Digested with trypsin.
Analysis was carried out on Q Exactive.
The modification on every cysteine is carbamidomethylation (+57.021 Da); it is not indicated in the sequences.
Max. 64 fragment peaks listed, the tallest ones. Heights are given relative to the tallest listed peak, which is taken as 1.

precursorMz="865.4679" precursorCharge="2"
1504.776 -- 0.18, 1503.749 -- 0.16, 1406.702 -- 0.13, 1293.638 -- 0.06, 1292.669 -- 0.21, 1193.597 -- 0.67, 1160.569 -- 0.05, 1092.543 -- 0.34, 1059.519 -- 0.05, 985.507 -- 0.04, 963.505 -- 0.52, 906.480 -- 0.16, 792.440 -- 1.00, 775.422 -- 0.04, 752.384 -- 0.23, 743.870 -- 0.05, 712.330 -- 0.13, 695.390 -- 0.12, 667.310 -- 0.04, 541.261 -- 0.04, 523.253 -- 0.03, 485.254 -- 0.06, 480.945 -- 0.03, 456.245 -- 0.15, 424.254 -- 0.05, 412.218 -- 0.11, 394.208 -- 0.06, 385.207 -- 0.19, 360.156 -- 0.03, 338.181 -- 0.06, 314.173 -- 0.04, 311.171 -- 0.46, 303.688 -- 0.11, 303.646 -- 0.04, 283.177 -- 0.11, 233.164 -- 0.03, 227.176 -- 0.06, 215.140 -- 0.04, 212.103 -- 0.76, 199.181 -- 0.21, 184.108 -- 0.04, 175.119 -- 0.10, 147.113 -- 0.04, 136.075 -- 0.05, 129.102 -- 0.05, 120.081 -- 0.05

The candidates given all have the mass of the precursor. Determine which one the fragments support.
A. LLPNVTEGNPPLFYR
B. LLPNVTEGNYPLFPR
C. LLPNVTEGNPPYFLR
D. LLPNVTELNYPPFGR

Which one? A, LLPNVTEGNPPLFYR. In terms of matched b and y ions, the counts are 14 for A, 11 for B, 12 for C and 9 for D.

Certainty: firm, 99%
Peak annotations:
792.44  y6
212.10  internal-PN
1193.60  y10
963.51  y8
311.17  internal-PNV
1092.54  y9
752.38  y13(2+)
1292.67  y11
199.18  a2
1503.75  y13
906.48  y7
1406.70  y12
695.39  y5
412.22  internal-PNVT
175.12  y1
227.18  b2
338.18  y2
485.25  y3
743.87  y13-NH3(2+)
120.08  F immonium
424.25  internal-LPNV
136.08  Y immonium
541.26  internal-PNVTE
184.11  internal-PN-CO
775.42  y6-NH3